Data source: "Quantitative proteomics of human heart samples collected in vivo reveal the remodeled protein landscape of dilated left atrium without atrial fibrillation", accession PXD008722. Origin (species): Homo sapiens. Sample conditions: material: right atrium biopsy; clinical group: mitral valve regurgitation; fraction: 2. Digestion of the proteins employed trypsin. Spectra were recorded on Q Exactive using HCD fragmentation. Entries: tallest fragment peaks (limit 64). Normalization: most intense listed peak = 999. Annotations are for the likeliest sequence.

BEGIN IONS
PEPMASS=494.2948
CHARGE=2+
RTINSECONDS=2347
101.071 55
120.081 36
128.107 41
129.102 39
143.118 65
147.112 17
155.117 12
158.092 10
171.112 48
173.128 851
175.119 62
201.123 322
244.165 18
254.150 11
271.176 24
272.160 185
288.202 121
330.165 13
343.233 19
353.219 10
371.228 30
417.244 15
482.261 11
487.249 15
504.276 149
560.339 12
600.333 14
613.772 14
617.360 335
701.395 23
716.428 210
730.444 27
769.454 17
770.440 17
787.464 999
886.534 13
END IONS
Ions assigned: y1 175.119 | y2 288.202 | y3 417.244 | y4 504.276 | y5 617.360 | y6 716.428 | y7 787.464 | y8 886.534 | b2 201.123 | b3 272.160 | b4 371.228 | y1-NH3 158.092 | y2-NH3 271.176 | y4-NH3 487.249 | y5-NH3 600.333 | y7-H2O 769.454 | y7-NH3 770.440 | b3-H2O 254.150 | b4-H2O 353.219 | a2 173.128 | a3 244.165 | a4 343.233 | internal-VA-CO 143.118 | internal-VA 171.112 | internal-LSE 330.165
First choice: TVAVLSELR
Estimated confidence: confident
Formula: C43H78N12O14 | Calculated mass: 986.5760 Da | Error: -1.0 ppm | Explained intensity: 93% | Bond coverage: 8 of 8 | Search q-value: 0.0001 | From protein: Obscurin-like protein 1 (OBSL1, O75147) | Position in protein: 1718-1726 | Order not shown by the fragments: none